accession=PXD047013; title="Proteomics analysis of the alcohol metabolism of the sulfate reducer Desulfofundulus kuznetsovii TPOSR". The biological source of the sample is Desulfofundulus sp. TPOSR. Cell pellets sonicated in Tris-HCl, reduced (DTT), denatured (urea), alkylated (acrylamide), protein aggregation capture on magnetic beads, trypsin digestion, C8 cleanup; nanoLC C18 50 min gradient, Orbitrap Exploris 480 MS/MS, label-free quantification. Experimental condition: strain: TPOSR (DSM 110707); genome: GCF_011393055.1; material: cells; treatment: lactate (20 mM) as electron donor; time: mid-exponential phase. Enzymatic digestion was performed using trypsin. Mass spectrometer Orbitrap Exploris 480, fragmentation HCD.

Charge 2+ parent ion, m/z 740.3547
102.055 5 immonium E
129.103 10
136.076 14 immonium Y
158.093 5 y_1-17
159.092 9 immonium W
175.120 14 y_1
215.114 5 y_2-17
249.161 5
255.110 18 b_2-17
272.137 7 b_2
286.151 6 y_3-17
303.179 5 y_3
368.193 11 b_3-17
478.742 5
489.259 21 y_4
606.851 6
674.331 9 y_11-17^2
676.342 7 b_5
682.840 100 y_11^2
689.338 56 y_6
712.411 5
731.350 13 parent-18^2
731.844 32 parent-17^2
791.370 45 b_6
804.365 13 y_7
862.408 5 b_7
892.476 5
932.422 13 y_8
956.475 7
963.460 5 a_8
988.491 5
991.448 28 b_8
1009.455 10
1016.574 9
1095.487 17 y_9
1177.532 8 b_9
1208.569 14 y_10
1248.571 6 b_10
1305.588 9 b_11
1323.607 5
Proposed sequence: DRLYQDAEWAGR (near certain)
Modified residues: none; Molecular formula: C64H94N20O21; Theoretical neutral mass: 1478.6902 Da; Precursor mass error: +3.1 ppm; Share of listed intensity explained: 87%; Protein: GTPase Der (der, A0A1M6HI65)